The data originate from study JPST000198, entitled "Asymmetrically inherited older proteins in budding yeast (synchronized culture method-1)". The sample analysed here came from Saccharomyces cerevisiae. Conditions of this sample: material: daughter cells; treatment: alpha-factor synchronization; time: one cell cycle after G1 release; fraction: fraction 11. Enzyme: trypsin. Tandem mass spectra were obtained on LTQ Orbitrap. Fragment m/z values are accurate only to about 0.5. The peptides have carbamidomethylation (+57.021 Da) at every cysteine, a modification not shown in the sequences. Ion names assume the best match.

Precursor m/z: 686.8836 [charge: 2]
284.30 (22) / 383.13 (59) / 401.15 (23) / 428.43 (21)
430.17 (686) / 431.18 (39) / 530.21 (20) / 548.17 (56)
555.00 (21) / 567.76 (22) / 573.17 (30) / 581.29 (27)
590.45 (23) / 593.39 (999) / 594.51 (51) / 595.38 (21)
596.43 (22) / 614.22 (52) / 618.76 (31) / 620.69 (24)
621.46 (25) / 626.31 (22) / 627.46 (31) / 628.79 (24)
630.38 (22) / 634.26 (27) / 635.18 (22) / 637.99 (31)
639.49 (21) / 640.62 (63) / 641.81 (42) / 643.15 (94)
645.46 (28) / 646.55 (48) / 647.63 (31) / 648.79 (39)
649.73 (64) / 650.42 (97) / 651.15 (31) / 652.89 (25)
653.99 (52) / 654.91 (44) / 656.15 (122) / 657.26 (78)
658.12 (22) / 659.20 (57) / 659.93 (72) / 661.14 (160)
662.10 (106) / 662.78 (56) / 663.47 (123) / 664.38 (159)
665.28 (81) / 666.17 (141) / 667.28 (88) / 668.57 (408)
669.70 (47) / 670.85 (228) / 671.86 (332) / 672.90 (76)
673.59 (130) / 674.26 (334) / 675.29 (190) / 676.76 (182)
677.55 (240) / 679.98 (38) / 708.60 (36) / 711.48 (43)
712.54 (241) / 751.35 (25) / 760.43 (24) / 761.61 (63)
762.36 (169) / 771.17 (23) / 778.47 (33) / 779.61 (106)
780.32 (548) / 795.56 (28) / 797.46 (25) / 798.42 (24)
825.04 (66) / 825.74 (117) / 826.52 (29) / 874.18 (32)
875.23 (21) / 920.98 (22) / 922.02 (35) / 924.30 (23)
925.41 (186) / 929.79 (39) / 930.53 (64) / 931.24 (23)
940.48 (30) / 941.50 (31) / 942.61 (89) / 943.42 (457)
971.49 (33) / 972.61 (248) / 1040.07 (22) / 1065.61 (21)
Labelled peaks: y6 780.32 | b5 593.39 | b8 972.61 | y5-NH3 650.42 | b5 13C 594.51
Proposed peptides:
#1 KDFTTIEHLLR, probability 0.25
Measured neutral mass: 1371.753 Da